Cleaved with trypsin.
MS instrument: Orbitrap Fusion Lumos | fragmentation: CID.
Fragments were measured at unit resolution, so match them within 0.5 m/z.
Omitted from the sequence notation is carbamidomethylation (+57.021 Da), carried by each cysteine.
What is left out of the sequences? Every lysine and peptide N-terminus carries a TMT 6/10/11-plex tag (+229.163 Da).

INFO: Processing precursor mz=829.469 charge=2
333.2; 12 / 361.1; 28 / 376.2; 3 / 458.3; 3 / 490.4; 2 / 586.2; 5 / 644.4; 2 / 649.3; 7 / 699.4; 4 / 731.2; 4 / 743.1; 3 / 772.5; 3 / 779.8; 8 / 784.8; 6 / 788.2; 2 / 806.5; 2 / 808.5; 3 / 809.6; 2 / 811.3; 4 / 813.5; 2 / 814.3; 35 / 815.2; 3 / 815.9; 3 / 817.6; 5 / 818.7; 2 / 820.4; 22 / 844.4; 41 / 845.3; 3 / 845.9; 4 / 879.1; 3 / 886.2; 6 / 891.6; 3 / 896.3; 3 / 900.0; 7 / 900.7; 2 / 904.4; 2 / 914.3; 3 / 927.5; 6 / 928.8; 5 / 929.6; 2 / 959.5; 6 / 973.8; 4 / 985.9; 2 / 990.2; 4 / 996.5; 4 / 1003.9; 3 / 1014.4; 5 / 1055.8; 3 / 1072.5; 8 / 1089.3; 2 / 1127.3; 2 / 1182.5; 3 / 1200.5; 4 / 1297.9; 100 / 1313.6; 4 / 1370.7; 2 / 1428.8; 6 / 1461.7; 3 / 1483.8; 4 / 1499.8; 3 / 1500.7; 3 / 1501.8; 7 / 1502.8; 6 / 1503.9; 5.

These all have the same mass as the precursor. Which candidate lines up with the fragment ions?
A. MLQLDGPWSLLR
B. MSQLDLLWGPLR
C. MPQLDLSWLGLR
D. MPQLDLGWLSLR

Answer: C
Counting the matched b and y ions gives 5 for A, 5 for B, 18 for C and 15 for D.

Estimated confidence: 99%
Ions assigned: {"333.2": "a1", "361.1": "b1", "586.2": "b3", "644.4": "y5", "649.3": "y11++", "699.4": "b4", "814.3": "b5", "815.2": "b5 13C", "820.4": "precursor-H2O++", "844.4": "y7", "845.3": "y7 13C", "927.5": "b6", "959.5": "y8", "996.5": "b7-H2O", "1014.4": "b7", "1072.5": "y9", "1297.9": "y11", "1313.6": "b9", "1370.7": "b10", "1483.8": "b11"}